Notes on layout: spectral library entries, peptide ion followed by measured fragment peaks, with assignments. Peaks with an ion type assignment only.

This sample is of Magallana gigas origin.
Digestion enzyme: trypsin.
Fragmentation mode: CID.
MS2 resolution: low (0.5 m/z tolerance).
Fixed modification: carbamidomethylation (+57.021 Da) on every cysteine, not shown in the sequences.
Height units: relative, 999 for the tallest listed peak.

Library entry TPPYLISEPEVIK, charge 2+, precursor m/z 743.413
572.4 168 b5+
585.4 246 y5+
644.3 524 y11++
685.5 681 b6+
686.5 303 b6+ 13C
693.2 611 y12++
714.5 179 y6+
734.2 999 precursor-H2O++
801.5 803 y7+
802.5 218 y7+ 13C
901.6 138 b8+
914.6 516 y8+
915.6 166 y8+ 13C
1027.5 242 y9+
1028.6 110 y9+ 13C
1287.7 546 y11+
1288.8 303 y11+ 13C
Certainty: 0.99

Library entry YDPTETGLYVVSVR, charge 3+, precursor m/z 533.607
279.2 114 b2+
439.3 148 b8++
460.3 999 y4+
461.4 144 y4+ 13C
497.4 209 y9++
520.8 592 b9++
559.4 445 y5+
570.5 814 b10++
606.2 369 b5+
620.0 532 b11++
661.0 505 y12++
722.5 307 y6+
764.3 130 b7+
877.4 318 b8+
1040.4 282 b9+
1041.4 111 b9+ 13C
Certainty: 0.99

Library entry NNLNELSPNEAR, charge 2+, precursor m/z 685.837
342.3 128 b3+
567.3 92 b5-H2O+
585.3 296 b5+
586.3 745 y5+
587.3 222 y5+ 13C
628.9 204 y11++
655.3 150 y6-H2O+
673.3 999 y6+
676.7 577 precursor-H2O++
698.4 140 b6+
785.3 161 b7+
786.4 407 y7+
787.4 193 y7+ 13C
915.4 120 y8+
916.3 88 y8+ 13C
1029.4 276 y9+
1030.5 190 y9+ 13C
Certainty: 0.99